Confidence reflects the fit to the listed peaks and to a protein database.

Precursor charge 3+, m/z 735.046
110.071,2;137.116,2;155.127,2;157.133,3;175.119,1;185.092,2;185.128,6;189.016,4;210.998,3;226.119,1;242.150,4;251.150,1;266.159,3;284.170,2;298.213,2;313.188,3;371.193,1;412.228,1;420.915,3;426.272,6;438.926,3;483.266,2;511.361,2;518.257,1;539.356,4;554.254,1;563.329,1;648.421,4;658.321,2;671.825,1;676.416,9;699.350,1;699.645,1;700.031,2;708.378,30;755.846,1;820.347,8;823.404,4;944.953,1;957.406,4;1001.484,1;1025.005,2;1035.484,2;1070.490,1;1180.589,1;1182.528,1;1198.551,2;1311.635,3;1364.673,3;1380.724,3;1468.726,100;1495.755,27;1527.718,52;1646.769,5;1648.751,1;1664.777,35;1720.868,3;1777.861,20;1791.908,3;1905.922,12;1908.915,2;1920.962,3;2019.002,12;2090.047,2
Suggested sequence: LALQLHPDR[Label:13C(6)15N(4)]NPDDPQAQEK[Label:13C(6)15N(2)]
Match probability: 99%
Chemical formula: C81[13C]12H149N23[15N]6O32
Calculated monoisotopic mass: 2202.1148 Da
Matched intensity: 64%
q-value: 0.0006
Species: Homo sapiens
Precursor neutral mass: 2202.116 Da
Peak annotations: {"110.071": "imm(H)", "137.116": "y_1-H2O", "155.127": "y_1", "157.133": "a_2", "185.128": "b_2", "226.119": "internal PQ", "242.150": "internal LQ", "251.150": "internal LH", "266.159": "y_2-H2O", "284.170": "y_2", "298.213": "b_3", "313.188": "internal ALQ", "412.228": "y_3", "426.272": "b_4", "483.266": "y_4", "511.361": "a_5", "539.356": "b_5", "554.254": "internal PQAQE", "648.421": "a_6", "658.321": "y_11++", "676.416": "b_6", "708.378": "y_6", "755.846": "y_13-NH3++", "823.404": "y_7", "944.953": "y_16-NH3++", "1001.484": "y_17-NH3++", "1025.005": "b_18++", "1035.484": "y_9", "1380.724": "b_12", "1495.755": "b_13", "1527.718": "y_13", "1646.769": "y_14-H2O", "1664.777": "y_14", "1720.868": "b_15", "1777.861": "y_15", "1791.908": "b_16", "1905.922": "y_16", "2019.002": "y_17", "2090.047": "y_18"}

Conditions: Species sampled: Homo sapiens. Experimental condition: strain: Jurkat T cells with heavy-labelled Raji B cells; material: PD-1-OST affinity-purified complexes from cell lysate; extract: Strep-Tactin affinity purification. Proteins were digested with trypsin. MS used: Orbitrap Fusion Lumos. Note that fragments of known charge are reported as if singly charged.